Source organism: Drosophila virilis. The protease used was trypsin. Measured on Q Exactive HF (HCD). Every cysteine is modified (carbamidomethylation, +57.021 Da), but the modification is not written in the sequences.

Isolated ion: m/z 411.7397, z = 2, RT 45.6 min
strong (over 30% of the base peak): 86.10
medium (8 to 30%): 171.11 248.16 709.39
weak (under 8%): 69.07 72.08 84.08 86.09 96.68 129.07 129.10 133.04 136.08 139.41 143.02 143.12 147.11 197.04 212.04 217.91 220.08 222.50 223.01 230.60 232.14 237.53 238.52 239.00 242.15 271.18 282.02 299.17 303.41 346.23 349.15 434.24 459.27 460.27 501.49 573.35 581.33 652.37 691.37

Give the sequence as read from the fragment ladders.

Precursor record: m/z 411.7397 | charge 2+ | neutral mass 821.465 Da.

In the y series, reading runs from the C-terminus and begins at water plus a proton (19.018):
y1 147.11: +128.09 = K
y2 248.16: +101.05 = T
y? 581.33: +333.17 = residues left unassigned
y? 652.37: +71.04 = A
y? 709.39: +57.02 = G
Final y -> MH+: 113.08 = L/I

Reading from the N-terminal end, the b series starts at a proton (1.007):
b2 171.11: +170.10 = a gap that could be A + V, or G + L/I
b3 242.15: +71.04 = A
b4 299.17: +57.02 = G

Joining the ladders at b 299.17 and y 248.16: 276.15 = a gap that could be L/I + Y

Putting the steps together: LGAG[276.15]TK. This is not a full sequence. Any L could be I.

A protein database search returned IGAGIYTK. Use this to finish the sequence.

The gap of 276.15 is IY, calculated 276.147.
Calculated mass 821.465 Da; observed 821.465 Da.

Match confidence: 99%
Assigned peaks: 84.08: immonium K-NH3, 86.10: immonium L/I, 129.07: internal GA, 129.10: y1-H2O, 136.08: immonium Y, 143.12: a2, 147.11: y1, 171.11: b2, 242.15: b3, 248.16: y2, 271.18: a4, 299.17: b4, 581.33: y5, 652.37: y6, 691.37: y7-H2O, 709.39: y7